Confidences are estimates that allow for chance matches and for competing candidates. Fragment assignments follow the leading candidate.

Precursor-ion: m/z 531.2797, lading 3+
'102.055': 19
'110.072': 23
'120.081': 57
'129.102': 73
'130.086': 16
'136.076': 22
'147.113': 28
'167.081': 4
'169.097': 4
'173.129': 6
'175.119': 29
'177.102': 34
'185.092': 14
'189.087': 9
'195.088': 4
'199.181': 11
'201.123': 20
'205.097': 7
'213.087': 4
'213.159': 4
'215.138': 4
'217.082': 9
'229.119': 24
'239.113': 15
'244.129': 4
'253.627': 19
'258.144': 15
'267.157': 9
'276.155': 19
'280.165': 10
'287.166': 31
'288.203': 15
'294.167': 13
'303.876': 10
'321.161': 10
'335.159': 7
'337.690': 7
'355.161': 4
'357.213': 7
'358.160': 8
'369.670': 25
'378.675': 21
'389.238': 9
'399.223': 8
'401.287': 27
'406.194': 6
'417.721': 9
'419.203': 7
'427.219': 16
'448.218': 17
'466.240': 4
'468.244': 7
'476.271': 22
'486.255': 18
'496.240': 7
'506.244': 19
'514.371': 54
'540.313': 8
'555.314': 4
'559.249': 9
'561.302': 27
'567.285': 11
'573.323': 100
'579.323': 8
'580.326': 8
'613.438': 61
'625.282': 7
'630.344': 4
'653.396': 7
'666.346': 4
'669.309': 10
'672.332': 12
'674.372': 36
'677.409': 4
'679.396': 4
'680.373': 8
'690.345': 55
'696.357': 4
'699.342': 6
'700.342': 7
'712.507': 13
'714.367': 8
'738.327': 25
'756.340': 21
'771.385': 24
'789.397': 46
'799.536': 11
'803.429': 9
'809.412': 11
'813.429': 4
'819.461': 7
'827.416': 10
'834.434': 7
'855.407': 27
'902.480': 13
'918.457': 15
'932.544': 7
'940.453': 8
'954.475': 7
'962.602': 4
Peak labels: y1 +K 147.113; y2 +E 276.155; y3 +I 389.238; y4 +S 476.271; y5 +P 573.323; y5(2+) 287.166; y6 +T 674.372; y6(2+) 337.690; y7 +D 789.397; y8 +L 902.480; b2 +GF 205.097; b4 +KD 448.218; b5 +L 561.302; b6 +E 690.345; b7 +L 803.429; b8 +D 918.457; y1-H2O 129.102; y1-NH3 130.086; y2-H2O 258.144; y5-H2O 555.314; y7-H2O 771.385; b6-H2O 672.332; a2 177.102; internal-KDL 357.213; internal-DLE 358.160; internal-TPSI 399.223; internal-LDTP 427.219; internal-KDLE 486.255; immonium E 102.055; immonium F 120.081
Plausible peptides:
#1 GFKDLELDTPSIEK - 0.99
PTMs: none | Chemical formula: C71H114N16O25 | Calculated monoisotopic mass: 1590.8141 Da | Intensity explained: 47% | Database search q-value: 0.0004 | Protein: Ryanodine receptor 2 (RYR2, Q92736) | Location: 2906-2919 | Taxon: Homo sapiens | Residues the ladder does not order: G1-F2, K3-D4

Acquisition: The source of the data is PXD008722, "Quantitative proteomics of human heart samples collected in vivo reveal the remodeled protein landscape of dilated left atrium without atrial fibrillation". Sample: Homo sapiens. The sample: material: right atrium biopsy; clinical group: mitral valve regurgitation; fraction: 5. Digestion: trypsin. Measured on Q Exactive (HCD).